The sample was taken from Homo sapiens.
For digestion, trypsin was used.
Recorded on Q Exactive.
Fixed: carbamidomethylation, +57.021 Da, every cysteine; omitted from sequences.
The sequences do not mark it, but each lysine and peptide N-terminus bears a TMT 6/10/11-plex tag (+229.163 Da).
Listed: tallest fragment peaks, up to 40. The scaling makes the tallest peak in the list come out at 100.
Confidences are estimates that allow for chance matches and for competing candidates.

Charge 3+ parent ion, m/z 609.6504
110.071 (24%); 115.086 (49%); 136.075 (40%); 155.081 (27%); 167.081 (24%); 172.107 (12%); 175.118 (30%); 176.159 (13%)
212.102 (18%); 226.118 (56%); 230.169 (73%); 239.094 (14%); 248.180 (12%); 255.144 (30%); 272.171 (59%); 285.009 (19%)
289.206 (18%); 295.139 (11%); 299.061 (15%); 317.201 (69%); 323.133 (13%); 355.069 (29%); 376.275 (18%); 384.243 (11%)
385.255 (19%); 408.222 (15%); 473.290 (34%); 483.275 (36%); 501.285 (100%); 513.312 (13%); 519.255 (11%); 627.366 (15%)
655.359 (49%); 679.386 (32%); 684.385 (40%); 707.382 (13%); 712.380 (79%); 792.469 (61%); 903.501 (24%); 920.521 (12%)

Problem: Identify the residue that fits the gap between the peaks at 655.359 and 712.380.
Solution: The distance between the peaks is 57.021, which fits the residue mass of glycine (G), 57.021.

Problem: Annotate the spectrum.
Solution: int. PG = 155.081, y(1) = 175.118, int. PGG = 212.102, int. PQ = 226.118, tag ion = 230.169, y(2)-NH3 = 255.144, y(2) = 272.171, a(1) = 289.206, b(1) = 317.201, y(3) = 385.255, a(3) = 473.290, b(3)-H2O = 483.275, b(3) = 501.285, y(4) = 513.312, a(5) = 627.366, b(5) = 655.359, y(6)-H3PO4 = 679.386, a(6) = 684.385, b(6) = 712.380, y(7)-H3PO4 = 792.469, y(8)-H3PO4 = 920.521

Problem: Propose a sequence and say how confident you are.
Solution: SPSPGGPQLS[+79.9663]PQLPR (confidence 0.99)

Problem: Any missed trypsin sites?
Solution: It has none.